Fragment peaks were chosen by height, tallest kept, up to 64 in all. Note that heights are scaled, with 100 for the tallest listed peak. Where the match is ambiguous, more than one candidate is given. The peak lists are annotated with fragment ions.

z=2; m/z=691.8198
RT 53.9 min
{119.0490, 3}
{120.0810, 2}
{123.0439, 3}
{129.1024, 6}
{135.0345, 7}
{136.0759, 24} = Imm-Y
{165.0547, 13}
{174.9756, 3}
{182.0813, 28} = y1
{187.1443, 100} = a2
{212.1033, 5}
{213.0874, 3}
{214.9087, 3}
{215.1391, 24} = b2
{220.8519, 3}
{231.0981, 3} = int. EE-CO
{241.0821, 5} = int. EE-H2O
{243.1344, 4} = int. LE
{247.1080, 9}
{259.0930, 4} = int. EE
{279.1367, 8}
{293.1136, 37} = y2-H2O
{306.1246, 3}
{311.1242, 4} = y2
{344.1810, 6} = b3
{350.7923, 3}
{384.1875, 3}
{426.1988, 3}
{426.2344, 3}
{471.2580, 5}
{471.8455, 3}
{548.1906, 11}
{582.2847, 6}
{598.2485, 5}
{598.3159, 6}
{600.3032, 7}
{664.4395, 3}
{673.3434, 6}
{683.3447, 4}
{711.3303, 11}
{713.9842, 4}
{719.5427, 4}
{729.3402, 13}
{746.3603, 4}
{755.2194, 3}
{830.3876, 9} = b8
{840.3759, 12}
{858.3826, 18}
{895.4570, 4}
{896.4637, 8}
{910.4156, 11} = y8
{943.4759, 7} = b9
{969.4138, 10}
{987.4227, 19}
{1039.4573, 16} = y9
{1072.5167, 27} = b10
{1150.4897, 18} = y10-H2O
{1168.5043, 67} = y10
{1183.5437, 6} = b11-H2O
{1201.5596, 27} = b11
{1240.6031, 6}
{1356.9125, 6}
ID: TLEEGKGDLEEY
ID confidence: firm, 99%
PTMs: none
Chemical formula: C59H91N13O25
Theoretical neutral mass: 1381.6249 Da
Mass error: +0.1 ppm
Protein's organism: Homo sapiens
Residues the ladder does not order: T1-L2, G5-D8

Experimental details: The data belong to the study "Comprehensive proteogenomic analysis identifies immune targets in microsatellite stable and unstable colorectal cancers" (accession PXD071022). The sample was taken from Homo sapiens. The sample: material: primary tumor tissue (colon); clinical group: colorectal adenocarcinoma; extract: HLA class I peptides (W6/32 immunoprecipitation). These peptides were analyzed without prior protease digestion. Run on Orbitrap Ascend.